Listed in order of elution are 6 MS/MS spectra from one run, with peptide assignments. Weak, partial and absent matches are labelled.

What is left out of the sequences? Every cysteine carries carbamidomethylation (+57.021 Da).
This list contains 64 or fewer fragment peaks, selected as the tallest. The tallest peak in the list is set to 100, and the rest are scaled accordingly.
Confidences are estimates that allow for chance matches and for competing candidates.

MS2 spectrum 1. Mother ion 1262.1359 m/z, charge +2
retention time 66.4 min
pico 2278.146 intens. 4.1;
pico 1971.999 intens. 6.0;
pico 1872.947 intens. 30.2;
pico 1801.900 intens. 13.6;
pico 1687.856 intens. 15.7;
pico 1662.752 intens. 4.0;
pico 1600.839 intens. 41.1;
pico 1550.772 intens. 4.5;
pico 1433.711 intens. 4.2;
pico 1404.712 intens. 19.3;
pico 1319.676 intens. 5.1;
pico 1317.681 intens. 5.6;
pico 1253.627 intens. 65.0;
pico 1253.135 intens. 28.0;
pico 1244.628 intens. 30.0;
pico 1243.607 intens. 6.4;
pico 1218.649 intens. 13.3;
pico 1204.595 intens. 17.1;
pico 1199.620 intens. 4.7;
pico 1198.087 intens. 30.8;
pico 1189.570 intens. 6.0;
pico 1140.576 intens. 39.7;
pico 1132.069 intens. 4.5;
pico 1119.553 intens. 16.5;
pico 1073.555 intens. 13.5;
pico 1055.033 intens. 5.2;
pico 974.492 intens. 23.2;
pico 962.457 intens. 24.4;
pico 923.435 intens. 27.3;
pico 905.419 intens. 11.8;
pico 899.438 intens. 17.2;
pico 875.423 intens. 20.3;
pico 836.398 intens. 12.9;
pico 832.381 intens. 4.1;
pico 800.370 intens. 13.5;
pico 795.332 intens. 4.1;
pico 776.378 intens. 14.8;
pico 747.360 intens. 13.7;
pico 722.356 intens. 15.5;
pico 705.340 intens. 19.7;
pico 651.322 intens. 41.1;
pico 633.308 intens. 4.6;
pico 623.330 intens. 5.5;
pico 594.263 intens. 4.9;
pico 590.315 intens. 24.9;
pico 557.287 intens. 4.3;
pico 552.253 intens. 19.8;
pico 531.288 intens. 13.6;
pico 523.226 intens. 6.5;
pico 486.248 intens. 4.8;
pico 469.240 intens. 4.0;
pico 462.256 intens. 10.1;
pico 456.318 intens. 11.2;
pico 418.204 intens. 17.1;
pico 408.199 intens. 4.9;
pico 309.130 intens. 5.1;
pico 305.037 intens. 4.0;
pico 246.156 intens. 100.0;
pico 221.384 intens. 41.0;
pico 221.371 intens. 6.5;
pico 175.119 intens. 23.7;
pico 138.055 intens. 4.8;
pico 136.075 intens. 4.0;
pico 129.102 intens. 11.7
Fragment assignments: 175.12 = y1, 246.16 = y2, 418.20 = y4, 531.29 = y5, 747.36 = y7, 875.42 = y8, 974.49 = y9, 1073.56 = y10, 1204.60 = y11, 1317.68 = y12, 1404.71 = y13, 1600.84 = y15, 1687.86 = y16, 1801.90 = y17, 1872.95 = y18, 1972.00 = y19, 1055.03 = y20++, 1140.58 = y22++, 1198.09 = y23++, 552.25 = b5, 651.32 = b6, 722.36 = b7, 836.40 = b8, 923.44 = b9, 1119.55 = b11, 1319.68 = b13, 2278.15 = b22, 1132.07 = y22-NH3++, 633.31 = b6-H2O, 705.34 = b7-NH3, 905.42 = b9-H2O, 1189.57 = b12-NH3, 1253.14 = precursor-H2O++, 1253.63 = precursor-NH3++, 309.13 = internal GNH, 408.20 = internal GNHV
Candidate: KN(deam)GNHVANSPVSIMVVQSEIGDAR (0.95)
Chemical formula: C105H175N33O37S
Mass error: +1.0 ppm
Matched intensity: 72%
Observed mass: 2522.257 Da

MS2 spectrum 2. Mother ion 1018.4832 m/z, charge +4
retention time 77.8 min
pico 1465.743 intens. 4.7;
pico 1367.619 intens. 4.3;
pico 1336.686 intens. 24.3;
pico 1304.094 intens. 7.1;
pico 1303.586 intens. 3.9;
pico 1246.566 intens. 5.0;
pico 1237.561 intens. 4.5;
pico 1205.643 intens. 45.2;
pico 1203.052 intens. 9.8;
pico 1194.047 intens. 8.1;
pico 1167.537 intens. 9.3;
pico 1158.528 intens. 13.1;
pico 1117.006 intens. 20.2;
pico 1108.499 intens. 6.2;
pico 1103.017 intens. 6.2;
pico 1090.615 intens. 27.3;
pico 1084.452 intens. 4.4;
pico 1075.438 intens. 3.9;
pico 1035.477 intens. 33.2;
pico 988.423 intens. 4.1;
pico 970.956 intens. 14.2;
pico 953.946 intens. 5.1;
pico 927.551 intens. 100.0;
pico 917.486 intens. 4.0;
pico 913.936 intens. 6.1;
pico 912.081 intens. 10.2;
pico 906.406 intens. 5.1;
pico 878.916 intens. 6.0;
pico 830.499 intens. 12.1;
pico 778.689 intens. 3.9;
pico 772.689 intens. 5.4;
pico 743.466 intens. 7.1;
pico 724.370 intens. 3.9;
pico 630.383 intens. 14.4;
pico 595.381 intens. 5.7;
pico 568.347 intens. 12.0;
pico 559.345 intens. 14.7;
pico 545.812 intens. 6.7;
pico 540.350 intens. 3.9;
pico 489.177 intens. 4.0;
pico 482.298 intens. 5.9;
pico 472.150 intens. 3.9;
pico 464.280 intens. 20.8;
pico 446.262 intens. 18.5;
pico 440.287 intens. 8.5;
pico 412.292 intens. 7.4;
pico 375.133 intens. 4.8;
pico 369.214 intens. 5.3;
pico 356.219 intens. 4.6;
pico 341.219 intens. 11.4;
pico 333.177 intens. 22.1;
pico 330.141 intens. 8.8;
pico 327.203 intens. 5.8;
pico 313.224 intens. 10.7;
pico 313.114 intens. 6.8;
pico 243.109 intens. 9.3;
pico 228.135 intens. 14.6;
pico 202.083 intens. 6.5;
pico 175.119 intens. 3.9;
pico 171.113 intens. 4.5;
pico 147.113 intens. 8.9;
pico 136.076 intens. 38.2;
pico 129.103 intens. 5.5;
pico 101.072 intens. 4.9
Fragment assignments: 147.11 = y1, 333.18 = y3, 446.26 = y4, 559.35 = y5, 630.38 = y6, 743.47 = y7, 830.50 = y8, 927.55 = y9, 464.28 = y9++, 1090.62 = y10, 545.81 = y10++, 1205.64 = y11, 1336.69 = y12, 171.11 = b2, 228.14 = b3, 341.22 = b4, 440.29 = b5, 568.35 = b6, 917.49 = b9, 913.94 = b17++, 970.96 = b18++, 1035.48 = b19++, 1117.01 = b20++, 1167.54 = b21++, 778.69 = b21+++, 1203.05 = b22++, 1246.57 = b23++, 1303.59 = b24++, 1367.62 = b25++, 912.08 = b25+++, 129.10 = y1-H2O, 1108.50 = b20-NH3++, 1158.53 = b21-H2O++, 1194.05 = b22-H2O++, 1237.56 = b23-H2O++, 313.22 = a4, 412.29 = a5, 540.35 = a6, 202.08 = internal SN, 243.11 = internal NQ, 327.20 = internal GGLV, 330.14 = internal SNQ, 369.21 = internal PSLA, 375.13 = internal QMD, 482.30 = internal PSLAL, 489.18 = internal NQMD, 595.38 = internal PSLALL, 101.07 = imm(Q), 136.08 = imm(Y), 1304.09 = b24++ isotope
Candidate: LGGLVQPHDGQCHLNEANEYTASNQMDYPSLALLGEK picked at isotope +1 (0.90)
Chemical formula: C174H269N49O60S2
Matched intensity: 91%
Observed mass: 4069.904 Da (M+1 peak)

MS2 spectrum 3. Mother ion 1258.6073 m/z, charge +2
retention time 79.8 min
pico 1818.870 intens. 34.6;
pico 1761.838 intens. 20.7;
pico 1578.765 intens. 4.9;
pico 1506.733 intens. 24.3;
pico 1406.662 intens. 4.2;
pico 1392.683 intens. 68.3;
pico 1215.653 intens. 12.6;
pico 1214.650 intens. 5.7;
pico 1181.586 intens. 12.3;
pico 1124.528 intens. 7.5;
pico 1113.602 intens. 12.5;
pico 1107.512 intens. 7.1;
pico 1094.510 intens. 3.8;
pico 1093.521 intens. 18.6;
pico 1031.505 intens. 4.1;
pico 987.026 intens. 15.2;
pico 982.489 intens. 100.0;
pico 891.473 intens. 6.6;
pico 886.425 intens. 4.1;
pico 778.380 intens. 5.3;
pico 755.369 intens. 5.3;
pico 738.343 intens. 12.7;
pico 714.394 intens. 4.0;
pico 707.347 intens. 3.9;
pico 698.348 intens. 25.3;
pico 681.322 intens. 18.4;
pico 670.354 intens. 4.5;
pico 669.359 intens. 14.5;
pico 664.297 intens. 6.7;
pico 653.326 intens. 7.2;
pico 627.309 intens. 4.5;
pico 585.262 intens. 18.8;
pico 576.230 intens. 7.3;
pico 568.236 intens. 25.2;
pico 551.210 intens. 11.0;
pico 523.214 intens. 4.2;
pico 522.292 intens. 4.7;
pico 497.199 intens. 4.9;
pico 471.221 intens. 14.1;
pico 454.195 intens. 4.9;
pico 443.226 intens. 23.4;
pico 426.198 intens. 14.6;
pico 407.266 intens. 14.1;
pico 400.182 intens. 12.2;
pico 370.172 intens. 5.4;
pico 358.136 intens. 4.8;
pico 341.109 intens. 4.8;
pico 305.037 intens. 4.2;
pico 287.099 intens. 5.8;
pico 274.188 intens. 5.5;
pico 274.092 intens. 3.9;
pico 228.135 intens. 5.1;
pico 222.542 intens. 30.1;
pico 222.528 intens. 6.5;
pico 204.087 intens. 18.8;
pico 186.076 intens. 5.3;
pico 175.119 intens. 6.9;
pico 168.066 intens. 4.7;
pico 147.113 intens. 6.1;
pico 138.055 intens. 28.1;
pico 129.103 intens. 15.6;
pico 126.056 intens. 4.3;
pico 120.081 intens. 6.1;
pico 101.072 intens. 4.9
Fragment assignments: 147.11 = y1, 407.27 = y3, 522.29 = y4, 669.36 = y5, 982.49 = y8, 1181.59 = y10, 1392.68 = y12, 1506.73 = y13, 1761.84 = y16, 1818.87 = y17, 358.14 = b4, 471.22 = b5, 585.26 = b6, 698.35 = b7, 755.37 = b8, 1124.53 = b12, 1406.66 = b15, 129.10 = y1-H2O, 1093.52 = y9-NH3, 341.11 = b4-NH3, 454.20 = b5-NH3, 568.24 = b6-NH3, 681.32 = b7-NH3, 738.34 = b8-NH3, 1107.51 = b12-NH3, 443.23 = a5, 670.35 = a7, 228.14 = internal NI, 287.10 = internal N(deam)GN, 370.17 = internal PSAN, 400.18 = internal N(deam)GNI, 576.23 = internal PTDFD, 101.07 = imm(Q), 120.08 = imm(F)
Candidate: AN(deam)GNINLGPSANPNAQPTDFDFLK (0.98)
Chemical formula: C110H166N30O38
Mass error: +0.8 ppm
Matched intensity: 69%
Observed mass: 2515.200 Da

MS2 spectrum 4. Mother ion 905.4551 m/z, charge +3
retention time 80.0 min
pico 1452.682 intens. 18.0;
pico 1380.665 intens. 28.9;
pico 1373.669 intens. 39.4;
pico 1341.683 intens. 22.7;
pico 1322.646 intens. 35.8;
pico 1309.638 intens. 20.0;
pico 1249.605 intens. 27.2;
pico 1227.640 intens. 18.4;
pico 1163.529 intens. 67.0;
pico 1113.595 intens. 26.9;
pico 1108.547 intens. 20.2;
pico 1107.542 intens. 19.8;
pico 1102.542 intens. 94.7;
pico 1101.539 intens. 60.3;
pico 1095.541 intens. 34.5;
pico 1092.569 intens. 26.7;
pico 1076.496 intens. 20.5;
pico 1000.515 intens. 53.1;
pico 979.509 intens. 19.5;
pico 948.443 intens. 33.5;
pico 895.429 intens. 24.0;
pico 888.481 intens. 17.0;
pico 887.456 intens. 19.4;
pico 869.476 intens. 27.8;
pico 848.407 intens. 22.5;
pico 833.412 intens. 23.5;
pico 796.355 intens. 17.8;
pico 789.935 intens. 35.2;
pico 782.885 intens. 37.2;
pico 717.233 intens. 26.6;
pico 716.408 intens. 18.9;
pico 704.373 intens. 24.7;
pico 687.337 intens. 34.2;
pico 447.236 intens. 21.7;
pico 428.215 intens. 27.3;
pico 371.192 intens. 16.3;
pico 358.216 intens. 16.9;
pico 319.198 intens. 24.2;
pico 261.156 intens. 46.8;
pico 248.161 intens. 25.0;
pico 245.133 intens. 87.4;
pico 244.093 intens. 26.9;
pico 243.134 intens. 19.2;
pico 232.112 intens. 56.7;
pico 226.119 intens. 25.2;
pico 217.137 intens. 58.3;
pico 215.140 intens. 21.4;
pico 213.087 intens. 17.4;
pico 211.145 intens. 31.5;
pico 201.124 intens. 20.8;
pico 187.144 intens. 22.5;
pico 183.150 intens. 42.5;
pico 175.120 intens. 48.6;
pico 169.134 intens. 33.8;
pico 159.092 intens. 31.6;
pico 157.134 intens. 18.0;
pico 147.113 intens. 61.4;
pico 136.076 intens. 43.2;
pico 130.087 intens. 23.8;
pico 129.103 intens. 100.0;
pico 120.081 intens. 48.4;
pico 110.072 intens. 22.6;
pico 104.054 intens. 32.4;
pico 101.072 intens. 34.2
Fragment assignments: 147.11 = y1, 261.16 = y2, 447.24 = y3, 704.37 = y6, 833.41 = y7, 948.44 = y8, 1076.50 = y9, 1163.53 = y10, 1373.67 = y12, 687.34 = y12++, 1101.54 = y19++, 869.48 = b8, 1000.52 = b9, 1113.60 = b10, 1227.64 = b11, 1341.68 = b12, 129.10 = y1-H2O, 130.09 = y1-NH3, 211.15 = b2-NH3, 358.22 = internal LMI, 101.07 = imm(Q), 104.05 = imm(M), 159.09 = imm(W)
Candidate: KVVGQ(deam)QDLMINNPLSQDEGSLWNK (0.55) or KVVGQQ(deam)DLMINNPLSQDEGSLWNK (0.45)
Observed mass: 2713.343 Da

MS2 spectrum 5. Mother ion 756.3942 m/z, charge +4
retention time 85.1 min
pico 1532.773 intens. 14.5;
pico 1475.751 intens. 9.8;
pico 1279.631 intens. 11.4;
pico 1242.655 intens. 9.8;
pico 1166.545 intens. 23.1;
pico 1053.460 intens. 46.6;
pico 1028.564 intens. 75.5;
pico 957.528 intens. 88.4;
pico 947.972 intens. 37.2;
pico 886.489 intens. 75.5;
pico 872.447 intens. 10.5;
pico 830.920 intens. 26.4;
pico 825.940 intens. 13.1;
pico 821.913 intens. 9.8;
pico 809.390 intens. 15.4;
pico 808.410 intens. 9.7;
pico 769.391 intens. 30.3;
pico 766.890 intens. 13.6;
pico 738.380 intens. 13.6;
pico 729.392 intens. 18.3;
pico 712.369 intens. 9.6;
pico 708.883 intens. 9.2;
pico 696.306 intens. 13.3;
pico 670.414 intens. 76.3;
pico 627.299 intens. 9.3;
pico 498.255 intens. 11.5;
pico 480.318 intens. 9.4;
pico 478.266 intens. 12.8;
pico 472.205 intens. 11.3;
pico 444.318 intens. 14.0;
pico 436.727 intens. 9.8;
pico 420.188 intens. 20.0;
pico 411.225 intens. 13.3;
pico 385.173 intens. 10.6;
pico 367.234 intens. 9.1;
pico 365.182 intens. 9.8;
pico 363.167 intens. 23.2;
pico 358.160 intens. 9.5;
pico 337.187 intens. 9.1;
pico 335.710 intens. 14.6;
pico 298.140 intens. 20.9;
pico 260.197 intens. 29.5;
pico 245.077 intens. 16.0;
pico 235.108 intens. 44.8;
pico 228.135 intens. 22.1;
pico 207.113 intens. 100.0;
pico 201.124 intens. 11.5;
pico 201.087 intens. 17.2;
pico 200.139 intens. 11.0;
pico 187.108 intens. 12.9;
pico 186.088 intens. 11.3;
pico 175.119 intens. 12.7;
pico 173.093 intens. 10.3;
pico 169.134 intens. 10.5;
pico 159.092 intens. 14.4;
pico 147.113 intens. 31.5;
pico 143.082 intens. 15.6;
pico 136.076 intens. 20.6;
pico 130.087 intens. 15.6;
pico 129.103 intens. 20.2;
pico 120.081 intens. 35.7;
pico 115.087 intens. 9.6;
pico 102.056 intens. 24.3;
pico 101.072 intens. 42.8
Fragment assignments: 147.11 = y1, 260.20 = y2, 444.32 = y4, 670.41 = y6, 335.71 = y6++, 886.49 = y8, 957.53 = y9, 1028.56 = y10, 1242.66 = y12, 235.11 = b2, 363.17 = b3, 420.19 = b4, 729.39 = b7, 712.37 = b15++, 769.39 = b16++, 825.94 = b17++, 947.97 = b19++, 129.10 = y1-H2O, 130.09 = y1-NH3, 207.11 = a2, 115.09 = internal AA-CO, 143.08 = internal AA, 173.09 = internal AE-CO, 186.09 = internal QG, 200.14 = internal NI-CO, 201.09 = internal AE, 228.14 = internal NI, 245.08 = internal ED, 298.14 = internal PEA, 358.16 = internal IED, 367.23 = internal GPVL, 385.17 = internal AESP, 411.23 = internal PEAI, 472.21 = internal NIED, 480.32 = internal PVLIG, 101.07 = imm(Q), 102.06 = imm(E), 120.08 = imm(F)
Candidate: SFQGPVLIGSSHGGVNIEDVAAESPEAIIK picked at isotope +1 (0.90)
Chemical formula: C133H213N35O45
Matched intensity: 74%
Observed mass: 3021.548 Da (M+1 peak)

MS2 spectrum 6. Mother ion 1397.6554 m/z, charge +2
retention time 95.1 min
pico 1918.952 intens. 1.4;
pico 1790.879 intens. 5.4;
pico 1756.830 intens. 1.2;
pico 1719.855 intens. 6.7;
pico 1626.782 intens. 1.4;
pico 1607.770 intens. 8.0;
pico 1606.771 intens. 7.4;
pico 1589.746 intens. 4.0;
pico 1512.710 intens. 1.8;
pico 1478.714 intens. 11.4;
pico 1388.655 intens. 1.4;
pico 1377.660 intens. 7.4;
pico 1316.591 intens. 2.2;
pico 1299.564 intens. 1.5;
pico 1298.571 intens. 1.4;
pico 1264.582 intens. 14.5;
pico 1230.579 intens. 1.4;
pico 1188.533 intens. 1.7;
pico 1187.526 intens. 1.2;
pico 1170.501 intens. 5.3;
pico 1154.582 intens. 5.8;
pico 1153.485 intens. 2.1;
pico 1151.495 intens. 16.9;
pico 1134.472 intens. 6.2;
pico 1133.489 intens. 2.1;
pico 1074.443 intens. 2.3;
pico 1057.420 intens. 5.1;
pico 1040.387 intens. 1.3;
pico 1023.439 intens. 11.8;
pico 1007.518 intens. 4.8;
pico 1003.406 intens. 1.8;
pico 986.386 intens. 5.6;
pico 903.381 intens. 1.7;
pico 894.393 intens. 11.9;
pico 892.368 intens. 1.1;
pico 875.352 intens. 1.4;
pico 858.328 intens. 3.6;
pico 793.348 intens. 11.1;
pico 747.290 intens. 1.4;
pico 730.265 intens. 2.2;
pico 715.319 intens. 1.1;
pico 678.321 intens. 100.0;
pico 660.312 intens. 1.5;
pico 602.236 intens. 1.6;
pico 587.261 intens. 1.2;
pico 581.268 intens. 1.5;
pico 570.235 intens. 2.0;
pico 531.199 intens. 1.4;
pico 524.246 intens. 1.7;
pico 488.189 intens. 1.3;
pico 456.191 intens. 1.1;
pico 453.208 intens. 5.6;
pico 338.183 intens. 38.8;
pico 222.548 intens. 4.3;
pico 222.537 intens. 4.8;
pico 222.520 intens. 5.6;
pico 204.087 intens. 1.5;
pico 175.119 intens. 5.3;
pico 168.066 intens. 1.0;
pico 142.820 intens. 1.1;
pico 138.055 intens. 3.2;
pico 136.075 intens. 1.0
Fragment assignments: 175.12 = y1, 338.18 = y2, 453.21 = y3, 524.25 = y4, 581.27 = y5, 678.32 = y6, 793.35 = y7, 894.39 = y8, 1023.44 = y9, 1151.50 = y10, 1264.58 = y11, 1377.66 = y12, 1478.71 = y13, 1606.77 = y14, 1719.86 = y15, 1790.88 = y16, 1918.95 = y17, 587.26 = b6, 747.29 = b7, 875.35 = b8, 1003.41 = b9, 1074.44 = b10, 1187.53 = b11, 660.31 = y6-H2O, 1133.49 = y10-H2O, 1134.47 = y10-NH3, 1589.75 = y14-NH3, 456.19 = b5-NH3, 570.24 = b6-NH3, 730.27 = b7-NH3, 858.33 = b8-NH3, 986.39 = b9-NH3, 1057.42 = b10-NH3, 1170.50 = b11-NH3, 1298.57 = b12-NH3, 488.19 = internal CQQA, 531.20 = internal NCQQ, 136.08 = imm(Y), 1188.53 = b11 isotope, 1299.56 = b12-NH3 isotope, 1607.77 = y14 isotope
Candidate: GNLGMNCQQALQTLIQETDPGADYR picked at isotope +1 (0.90)
Chemical formula: C115H185N35O42S2
Matched intensity: 86%
Observed mass: 2793.296 Da (M+1 peak)

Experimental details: Sample source (organism): Homo sapiens. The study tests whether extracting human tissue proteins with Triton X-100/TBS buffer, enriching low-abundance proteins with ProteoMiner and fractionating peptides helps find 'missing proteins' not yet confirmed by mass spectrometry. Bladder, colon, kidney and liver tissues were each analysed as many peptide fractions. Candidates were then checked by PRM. The sample: material: kidney tissue; method: LC-MS/MS, Q Exactive HF. Enzymatic digestion was performed using trypsin. The spectra were recorded with HCD fragmentation.